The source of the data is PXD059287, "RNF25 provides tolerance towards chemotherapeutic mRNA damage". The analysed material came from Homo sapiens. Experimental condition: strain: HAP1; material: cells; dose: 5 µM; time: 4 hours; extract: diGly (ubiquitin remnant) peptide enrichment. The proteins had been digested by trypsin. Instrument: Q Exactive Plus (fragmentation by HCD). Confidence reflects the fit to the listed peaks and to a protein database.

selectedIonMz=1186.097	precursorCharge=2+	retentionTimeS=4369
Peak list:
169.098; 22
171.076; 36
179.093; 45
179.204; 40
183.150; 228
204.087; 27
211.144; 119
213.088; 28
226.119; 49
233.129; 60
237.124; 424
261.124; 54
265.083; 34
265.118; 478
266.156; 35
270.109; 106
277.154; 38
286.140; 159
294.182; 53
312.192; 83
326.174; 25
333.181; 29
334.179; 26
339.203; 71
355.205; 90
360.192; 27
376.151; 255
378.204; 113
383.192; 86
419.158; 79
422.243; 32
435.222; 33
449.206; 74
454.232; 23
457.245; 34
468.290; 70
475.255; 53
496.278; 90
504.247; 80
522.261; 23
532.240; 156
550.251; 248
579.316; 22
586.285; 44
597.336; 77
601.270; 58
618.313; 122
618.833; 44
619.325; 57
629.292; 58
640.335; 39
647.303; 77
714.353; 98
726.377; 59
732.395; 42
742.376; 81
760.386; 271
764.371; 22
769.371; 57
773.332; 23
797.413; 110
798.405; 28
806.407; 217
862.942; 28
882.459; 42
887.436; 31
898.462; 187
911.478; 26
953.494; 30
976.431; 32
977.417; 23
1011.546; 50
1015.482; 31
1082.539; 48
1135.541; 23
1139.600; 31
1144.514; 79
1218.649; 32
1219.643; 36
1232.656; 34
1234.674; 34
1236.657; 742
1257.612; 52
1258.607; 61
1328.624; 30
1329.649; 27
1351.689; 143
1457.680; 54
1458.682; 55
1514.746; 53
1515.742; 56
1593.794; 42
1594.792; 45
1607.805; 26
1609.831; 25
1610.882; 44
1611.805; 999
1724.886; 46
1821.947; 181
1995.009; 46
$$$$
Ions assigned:
y3 +AEK[Label:13C(6)15N(2)]: 355.205
y4 +L: 468.290
y5 +E: 597.336
y6 +E: 726.377
y7 +A: 797.413
y8 +T: 898.462
y9 +I: 1011.546
y10 +Q: 1139.600
y11 +P: 1236.657
y11++: 618.833
y12 +D: 1351.689
y13 +Y: 1514.746
y14 +P: 1611.805
y14++: 806.407
y15 +I: 1724.886
y15++: 862.942
y16 +P: 1821.947
y16++: 911.478
b2 +TY: 265.118
b3 +L: 378.204
b4 +G: 435.222
b5 +D: 550.251
b6 +P: 647.303
b7 +I: 760.386
b10 +PYD: 1135.541
y2-H2O: 266.156
y5-H2O: 579.316
y11-H2O: 1218.649
y11-NH3: 1219.643
y14-H2O: 1593.794
y14-NH3: 1594.792
b3-H2O: 360.192
b5-H2O: 532.240
b6-H2O: 629.292
b7-H2O: 742.376
a2: 237.124
a7: 732.395
internal-PI-CO: 183.150
internal-PI: 211.144
internal-DP: 213.088
internal-PQ: 226.119
internal-PY-CO: 233.129
internal-PY: 261.124
internal-GDP: 270.109
internal-YL: 277.154
internal-LGD: 286.140
internal-DPI: 326.174
internal-YLG: 334.179
internal-PQI: 339.203
internal-PYD: 376.151
internal-LGDP: 383.192
internal-YLGD: 449.206
internal-DPQI: 454.232
internal-PIPYD: 586.285
internal-PQITAE: 640.335
y13 13C: 1515.742
Best match: TYLGDPIPYDPQITAEELAEK[Label:13C(6)15N(2)]
How sure: near certain
Elemental formula: C101[13C]6H163N21[15N]2O37
Observed mass: 2370.179 Da